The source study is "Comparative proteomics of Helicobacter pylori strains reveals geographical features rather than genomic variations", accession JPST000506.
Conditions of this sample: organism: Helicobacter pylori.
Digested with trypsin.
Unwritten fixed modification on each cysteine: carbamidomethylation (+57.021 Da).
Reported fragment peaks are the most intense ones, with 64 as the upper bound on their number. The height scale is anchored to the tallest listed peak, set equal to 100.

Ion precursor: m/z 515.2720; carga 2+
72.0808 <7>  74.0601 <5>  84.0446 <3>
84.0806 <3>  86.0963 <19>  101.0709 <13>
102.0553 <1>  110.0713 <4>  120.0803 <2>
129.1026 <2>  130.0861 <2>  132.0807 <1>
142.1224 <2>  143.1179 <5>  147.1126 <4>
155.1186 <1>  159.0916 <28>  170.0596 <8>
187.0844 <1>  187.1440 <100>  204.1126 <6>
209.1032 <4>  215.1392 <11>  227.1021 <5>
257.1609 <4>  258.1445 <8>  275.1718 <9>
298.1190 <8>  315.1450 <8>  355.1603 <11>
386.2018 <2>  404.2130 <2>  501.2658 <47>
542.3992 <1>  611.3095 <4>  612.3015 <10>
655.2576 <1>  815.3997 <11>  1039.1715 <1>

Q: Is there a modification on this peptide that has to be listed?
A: Nope.

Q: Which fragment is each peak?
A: 147.1126: y1; 275.1718: y2; 404.2130: y3; 501.2658: y4; 815.3997: y6; 215.1392: b2; 129.1026: y1-H2O; 130.0861: y1-NH3; 257.1609: y2-H2O; 258.1445: y2-NH3; 386.2018: y3-H2O; 611.3095: y5-H2O; 612.3015: y5-NH3; 74.0601: a1; 187.1440: a2; 227.1021: PE internal; 315.1450: WQ internal; 355.1603: QPE internal; 84.0446: immonium E-H2O; 84.0806: immonium K-NH3; 86.0963: immonium L/I; 101.0709: immonium Q; 102.0553: immonium E; 159.0916: immonium W

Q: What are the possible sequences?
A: TIWQPEQK - 0.99

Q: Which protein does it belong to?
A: Uncharacterized protein HP_0135 (HP_0135, P64655, Helicobacter pylori), residues 37 to 44.

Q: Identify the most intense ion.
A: That peak, m/z 187.1440, is a2: the first 2 residues (TI), charge 1+, minus CO.